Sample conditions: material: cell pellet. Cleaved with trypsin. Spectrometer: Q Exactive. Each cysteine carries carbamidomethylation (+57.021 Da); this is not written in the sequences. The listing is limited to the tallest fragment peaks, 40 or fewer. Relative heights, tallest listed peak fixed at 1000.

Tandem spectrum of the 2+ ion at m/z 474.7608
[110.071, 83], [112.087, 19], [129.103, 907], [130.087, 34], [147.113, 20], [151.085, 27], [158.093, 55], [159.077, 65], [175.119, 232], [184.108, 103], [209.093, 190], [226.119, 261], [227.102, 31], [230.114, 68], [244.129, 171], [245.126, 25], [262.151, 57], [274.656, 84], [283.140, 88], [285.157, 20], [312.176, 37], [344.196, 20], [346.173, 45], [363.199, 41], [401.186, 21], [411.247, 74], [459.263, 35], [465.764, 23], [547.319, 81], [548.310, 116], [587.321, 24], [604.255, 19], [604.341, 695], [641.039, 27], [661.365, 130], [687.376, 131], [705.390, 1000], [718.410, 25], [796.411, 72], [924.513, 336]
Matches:
* DKTGALTSR, probability 99%
Modifications: none; Molecular formula: C38H69N13O15; Precursor mass error: +3.6 ppm; Explained intensity: 53%; Bond coverage: 6 of 8; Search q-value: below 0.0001; Residues whose order the peaks leave open: D1-K2, A5-L6
Fragment annotation:
705.390  y7
604.341  y6
226.119  b2-H2O
175.119  y1
244.129  b2
547.319  y5
230.114  internal TGA
159.077  internal TG
262.151  y2
158.093  y1-NH3
346.173  y3-NH3
363.199  y3
227.102  b2-NH3
245.126  y2-NH3
587.321  y6-NH3
344.196  y7-H2O^2+
112.087  imm R-NH3